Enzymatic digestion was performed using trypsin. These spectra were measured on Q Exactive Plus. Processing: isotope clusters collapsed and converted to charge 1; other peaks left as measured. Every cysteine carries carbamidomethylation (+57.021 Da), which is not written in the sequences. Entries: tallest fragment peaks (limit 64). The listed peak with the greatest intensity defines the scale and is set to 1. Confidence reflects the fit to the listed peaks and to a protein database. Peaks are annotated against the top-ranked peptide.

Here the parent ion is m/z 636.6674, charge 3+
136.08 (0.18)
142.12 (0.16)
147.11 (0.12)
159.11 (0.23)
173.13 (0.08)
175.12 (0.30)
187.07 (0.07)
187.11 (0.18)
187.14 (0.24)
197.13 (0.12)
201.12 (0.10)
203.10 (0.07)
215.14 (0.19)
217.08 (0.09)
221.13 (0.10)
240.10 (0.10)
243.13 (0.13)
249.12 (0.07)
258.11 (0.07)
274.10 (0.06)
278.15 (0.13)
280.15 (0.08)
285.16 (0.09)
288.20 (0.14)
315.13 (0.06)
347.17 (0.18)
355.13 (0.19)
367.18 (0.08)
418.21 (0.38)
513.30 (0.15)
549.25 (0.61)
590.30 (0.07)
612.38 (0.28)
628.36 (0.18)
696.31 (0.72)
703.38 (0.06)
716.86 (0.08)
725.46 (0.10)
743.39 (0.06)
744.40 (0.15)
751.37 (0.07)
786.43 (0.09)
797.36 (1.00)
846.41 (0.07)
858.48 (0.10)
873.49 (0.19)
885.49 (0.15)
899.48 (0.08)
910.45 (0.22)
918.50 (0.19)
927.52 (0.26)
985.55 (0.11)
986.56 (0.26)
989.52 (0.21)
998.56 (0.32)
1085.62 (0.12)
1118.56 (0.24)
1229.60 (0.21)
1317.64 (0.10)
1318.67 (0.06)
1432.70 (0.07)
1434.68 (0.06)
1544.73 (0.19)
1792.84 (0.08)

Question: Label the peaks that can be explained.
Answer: 175.12 y1 +R, 347.17 y3 +GD, 418.21 y4 +A, 549.25 y5 +M, 696.31 y6 +F, 797.36 y7 +T, 910.45 y8 +L, 513.30 b5, 612.38 b6 +V, 725.46 b7 +I, 927.52 b9 +SD, 998.56 b10 +A, 173.13 int IS-28, 187.07 int DA, 187.14 int LT-28, 197.13 int LT-18, 201.12 int IS, 215.14 int LT, 221.13 int TF-28, 249.12 int TF, 274.10 int SDA

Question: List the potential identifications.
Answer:
- IGKDVVISDALTFMAGDR 0.99

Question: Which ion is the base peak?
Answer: m/z 797.36 is y7: the last 7 residues (TFMAGDR), charge 1+.

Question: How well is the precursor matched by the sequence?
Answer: Since the calculated m/z is 636.6680, the error works out to -1.0 ppm.

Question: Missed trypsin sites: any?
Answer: 1, C-terminal to K3.

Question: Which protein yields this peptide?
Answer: Peptide chain release factor 3 (prfC, A0A427KMM6), residues 336 to 353 (other genes whose proteins hold it: 1).